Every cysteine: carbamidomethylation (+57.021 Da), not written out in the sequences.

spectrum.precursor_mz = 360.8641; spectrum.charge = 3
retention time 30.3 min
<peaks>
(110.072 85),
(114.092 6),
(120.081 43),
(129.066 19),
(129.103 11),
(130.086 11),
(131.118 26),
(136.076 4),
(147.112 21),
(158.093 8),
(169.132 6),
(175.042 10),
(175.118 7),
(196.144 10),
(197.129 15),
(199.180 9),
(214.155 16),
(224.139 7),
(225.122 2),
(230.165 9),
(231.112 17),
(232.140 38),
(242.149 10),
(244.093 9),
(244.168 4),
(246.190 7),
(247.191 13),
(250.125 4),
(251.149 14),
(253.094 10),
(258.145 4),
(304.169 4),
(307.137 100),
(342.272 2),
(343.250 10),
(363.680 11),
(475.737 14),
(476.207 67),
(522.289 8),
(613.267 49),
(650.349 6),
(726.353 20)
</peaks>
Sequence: LQLLHDEGR
Certainty: secure, 98%
Other possibilities: none in contention
Intensity explained: 61%; From protein: Protein YciI (yciI, P0AB55); Position in protein: 28-36; Taxon: Escherichia coli; Measured neutral mass: 1079.570 Da
Interpreted peaks: 110.07 Imm-H, 158.09 y1-NH3, 175.12 y1, 214.16 a2, 224.14 b2-H2O, 225.12 b2-NH3, 232.14 y2, 242.15 b2, 251.15 internal LH, 253.09 internal HD, 307.14 y5(2+), 363.68 y6(2+), 475.74 y8-NH3(2+), 476.21 y4, 613.27 y5, 726.35 y6

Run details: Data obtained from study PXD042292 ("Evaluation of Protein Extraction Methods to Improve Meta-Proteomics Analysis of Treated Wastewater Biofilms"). The digesting enzyme was trypsin. MS used: Q Exactive HF.